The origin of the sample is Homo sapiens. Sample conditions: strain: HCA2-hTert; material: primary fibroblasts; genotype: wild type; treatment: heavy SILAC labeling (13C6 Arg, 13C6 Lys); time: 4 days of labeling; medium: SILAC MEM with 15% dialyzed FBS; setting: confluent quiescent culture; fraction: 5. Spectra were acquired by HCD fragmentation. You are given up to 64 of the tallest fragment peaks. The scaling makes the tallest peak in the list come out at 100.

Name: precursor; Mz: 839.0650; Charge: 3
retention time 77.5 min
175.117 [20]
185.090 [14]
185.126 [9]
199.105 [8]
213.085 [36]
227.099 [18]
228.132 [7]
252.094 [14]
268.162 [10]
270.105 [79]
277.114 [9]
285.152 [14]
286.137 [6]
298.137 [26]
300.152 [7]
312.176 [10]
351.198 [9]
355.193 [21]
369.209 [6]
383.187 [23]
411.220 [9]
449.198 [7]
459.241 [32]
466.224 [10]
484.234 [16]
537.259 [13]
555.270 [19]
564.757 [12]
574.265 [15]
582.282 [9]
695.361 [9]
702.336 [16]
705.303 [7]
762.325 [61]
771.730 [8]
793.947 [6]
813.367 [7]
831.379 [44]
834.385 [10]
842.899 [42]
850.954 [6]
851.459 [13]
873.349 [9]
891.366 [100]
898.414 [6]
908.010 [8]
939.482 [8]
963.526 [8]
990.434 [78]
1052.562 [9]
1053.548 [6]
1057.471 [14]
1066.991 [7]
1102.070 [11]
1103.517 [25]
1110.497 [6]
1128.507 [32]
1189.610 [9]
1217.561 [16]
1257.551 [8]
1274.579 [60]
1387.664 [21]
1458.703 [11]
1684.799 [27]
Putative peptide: DPGLTAFEPEALGNLVEGMDFHR
ID confidence: 0.90
Alternatives: PDGLTAFEPEALGNLVEGMDFHR (confidence 0.05)
These differ by one swap of neighbours.
PTMs: none
Molecular formula: C111H167N29O36S
Precursor error: -4.7 ppm
Backbone bonds with an ion: 20 of 22
Protein: Calcium/calmodulin-dependent protein kinase type II subunit delta (CAMK2D, Q13557)
Protein's organism: Homo sapiens
Precursor neutral mass: 2514.173 Da
Assigned peaks, taking the likeliest candidate: 175.117 [y_1], 312.176 [y_2], 459.241 [y_3], 574.265 [y_4], 705.303 [y_5], 762.325 [y_6], 891.366 [y_7], 990.434 [y_8], 1103.517 [y_9], 1217.561 [y_10], 1274.579 [y_11], 1387.664 [y_12], 1458.703 [y_13], 1684.799 [y_15], 842.899 [y_15^2+], 1066.991 [y_19^2+], 213.085 [b_2], 270.105 [b_3], 383.187 [b_4], 484.234 [b_5], 555.270 [b_6], 702.336 [b_7], 831.379 [b_8], 1057.471 [b_10], 1128.507 [b_11], 873.349 [y_7-H2O], 1257.551 [y_11-NH3], 834.385 [y_15-NH3^2+], 898.414 [y_16-H2O^2+], 252.094 [b_3-H2O], 466.224 [b_5-H2O], 537.259 [b_6-H2O], 813.367 [b_8-H2O], 1110.497 [b_11-H2O], 185.090 [a_2], 355.193 [a_4], 185.126 [int AL], 199.105 [int EP-CO], 227.099 [int EP], 228.132 [int NL], 268.162 [int PGL], 277.114 [int FE], 285.152 [int LGN], 286.137 [int VEG], 298.137 [int PEA], 369.209 [int PGLT], 411.220 [int PEAL], 449.198 [int TAFE], 582.282 [int PEALGN]